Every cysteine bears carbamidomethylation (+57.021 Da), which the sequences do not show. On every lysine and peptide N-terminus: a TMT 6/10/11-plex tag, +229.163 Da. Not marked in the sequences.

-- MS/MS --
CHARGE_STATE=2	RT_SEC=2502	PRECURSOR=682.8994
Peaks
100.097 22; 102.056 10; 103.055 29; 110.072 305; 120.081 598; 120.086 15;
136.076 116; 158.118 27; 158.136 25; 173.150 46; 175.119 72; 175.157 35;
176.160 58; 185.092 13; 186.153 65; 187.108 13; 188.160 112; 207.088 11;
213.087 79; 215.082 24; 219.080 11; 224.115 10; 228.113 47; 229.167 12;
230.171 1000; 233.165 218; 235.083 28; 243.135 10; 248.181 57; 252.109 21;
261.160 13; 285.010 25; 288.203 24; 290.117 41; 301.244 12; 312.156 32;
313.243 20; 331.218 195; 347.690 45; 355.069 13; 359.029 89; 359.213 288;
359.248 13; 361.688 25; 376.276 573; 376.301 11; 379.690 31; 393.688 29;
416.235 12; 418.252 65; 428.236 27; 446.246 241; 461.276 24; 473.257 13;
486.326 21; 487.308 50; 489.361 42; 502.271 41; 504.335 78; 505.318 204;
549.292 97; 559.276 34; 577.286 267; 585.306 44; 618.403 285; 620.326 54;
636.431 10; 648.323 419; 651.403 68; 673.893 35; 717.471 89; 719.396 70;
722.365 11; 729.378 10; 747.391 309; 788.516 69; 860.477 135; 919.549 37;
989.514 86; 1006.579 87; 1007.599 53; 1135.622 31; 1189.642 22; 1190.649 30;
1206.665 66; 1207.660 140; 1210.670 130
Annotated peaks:
imm. E	102.06
int. SM	219.08
tag ion	230.17
int. LE	243.14
int. SMA	290.12
a1	331.22
b1	359.21
y1-NH3	359.25
y1	376.28
a2	418.25
b2-H2O	428.24
b2	446.25
y2-H2O	487.31
y2	505.32
a3	549.29
b3-H2O	559.28
b3	577.29
y3	618.40
a4	620.33
b4	648.32
parent-H2O++	673.89
y4	717.47
a5	719.40
b5-H2O	729.38
b5	747.39
y5	788.52
b6	860.48
y6	919.55
b7	989.51
y7	1006.58
First choice: ESMAVLEK
Estimated probability: 0.99
Could also be: nothing close
Modifications: only the fixed ones; Molecular formula: C54[13C]8H107N11[15N]2O18S; Monoisotopic mass: 1363.7787 Da; Precursor mass error: +4.1 ppm; Bond coverage: 7 of 7; Precursor neutral mass: 1363.784 Da; Order not fixed by the main ion series: none

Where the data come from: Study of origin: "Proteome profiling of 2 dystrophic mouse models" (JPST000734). The origin of the sample is Mus musculus. Recorded for this sample: strain: C57BL/6 background; material: tibialis anterior muscle; health: mixed: healthy and Duchenne muscular dystrophy models; time: 16 weeks of age; multiplexed genotypes: wild type, mdx, mdx52 (3 mice each); fraction: IEF fraction 50. The digestion used trypsin. Peptides were fragmented with HCD and the spectra were recorded on Q Exactive.